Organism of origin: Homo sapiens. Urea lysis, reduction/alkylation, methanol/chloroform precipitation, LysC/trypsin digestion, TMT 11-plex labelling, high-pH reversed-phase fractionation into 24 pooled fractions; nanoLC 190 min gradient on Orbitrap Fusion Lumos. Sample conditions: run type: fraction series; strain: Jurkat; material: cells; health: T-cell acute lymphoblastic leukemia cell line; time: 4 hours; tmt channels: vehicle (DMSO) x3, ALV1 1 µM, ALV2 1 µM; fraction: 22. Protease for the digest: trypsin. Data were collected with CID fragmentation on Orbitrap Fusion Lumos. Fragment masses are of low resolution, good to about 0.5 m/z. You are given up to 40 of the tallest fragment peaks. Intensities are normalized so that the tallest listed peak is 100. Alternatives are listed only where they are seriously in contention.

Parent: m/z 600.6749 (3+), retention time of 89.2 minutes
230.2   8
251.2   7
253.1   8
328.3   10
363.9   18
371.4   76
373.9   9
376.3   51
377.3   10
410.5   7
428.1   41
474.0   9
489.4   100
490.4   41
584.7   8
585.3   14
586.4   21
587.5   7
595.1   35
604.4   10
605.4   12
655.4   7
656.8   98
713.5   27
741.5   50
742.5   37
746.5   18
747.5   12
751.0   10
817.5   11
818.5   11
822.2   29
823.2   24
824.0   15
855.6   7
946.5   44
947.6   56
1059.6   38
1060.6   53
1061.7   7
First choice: [TMT6plex]-AITAC[Carbamidomethyl]AELHDLK[TMT6plex], probability 0.99
Modifications: a TMT 6/10/11-plex tag on the N-terminus, carbamidomethylation on C5 and a TMT 6/10/11-plex tag on K12
Error: +0.6 ppm
Intensity explained: 59%
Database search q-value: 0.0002
Species: Homo sapiens
Measured neutral mass: 1799.003 Da
Peak annotations: y1 376.3; y2 489.4; y3 604.4; y4 741.5; y4^2+ 371.4; b4 586.4; b5 746.5; b5^2+ 373.9; b6 817.5; b7 946.5; b7^2+ 474.0; b8 1059.6; b10^2+ 656.8; prec-H2O^3+ 595.1; y1 M+1 377.3; y2 M+1 490.4